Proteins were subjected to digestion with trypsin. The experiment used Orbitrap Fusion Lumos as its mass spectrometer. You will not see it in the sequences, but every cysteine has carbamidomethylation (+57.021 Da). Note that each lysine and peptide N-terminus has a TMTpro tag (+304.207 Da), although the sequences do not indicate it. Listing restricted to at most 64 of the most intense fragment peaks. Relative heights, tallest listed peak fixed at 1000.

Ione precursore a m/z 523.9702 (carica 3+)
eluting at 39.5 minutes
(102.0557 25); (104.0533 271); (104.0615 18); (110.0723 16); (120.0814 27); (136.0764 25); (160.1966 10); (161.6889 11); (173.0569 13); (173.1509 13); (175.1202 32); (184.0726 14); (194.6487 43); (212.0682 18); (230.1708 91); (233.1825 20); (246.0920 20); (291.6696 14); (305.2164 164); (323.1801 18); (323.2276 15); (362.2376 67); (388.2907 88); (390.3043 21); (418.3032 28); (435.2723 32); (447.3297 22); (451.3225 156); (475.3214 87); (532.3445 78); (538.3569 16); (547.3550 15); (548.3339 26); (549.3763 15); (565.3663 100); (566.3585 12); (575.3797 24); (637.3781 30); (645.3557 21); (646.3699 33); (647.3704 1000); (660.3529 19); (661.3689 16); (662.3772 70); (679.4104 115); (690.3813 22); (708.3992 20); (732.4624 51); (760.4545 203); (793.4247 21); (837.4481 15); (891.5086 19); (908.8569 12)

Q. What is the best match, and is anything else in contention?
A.
#1 GLGDIMNNK 99%

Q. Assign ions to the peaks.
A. 104.0533 Imm-M; 173.0569 GD internal; 246.0920 MN internal; 305.2164 tag ion; 362.2376 b1; 447.3297 a2; 451.3225 y1; 475.3214 b2; 532.3445 b3; 547.3550 y2-18; 548.3339 y2-17; 565.3663 y2; 647.3704 b4; 662.3772 y3-17; 679.4104 y3; 732.4624 a5; 760.4545 b5; 793.4247 y4-17

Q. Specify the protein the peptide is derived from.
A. Ryanodine receptor 2 (Ryr2, E9Q401), residues 2144 to 2152; number of other genes with the same peptide: 1.

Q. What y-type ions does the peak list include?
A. y1, y2 and y3.

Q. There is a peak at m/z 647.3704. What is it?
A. m/z 647.3704, ion b4, the first 4 residues (GLGD), charge 1+.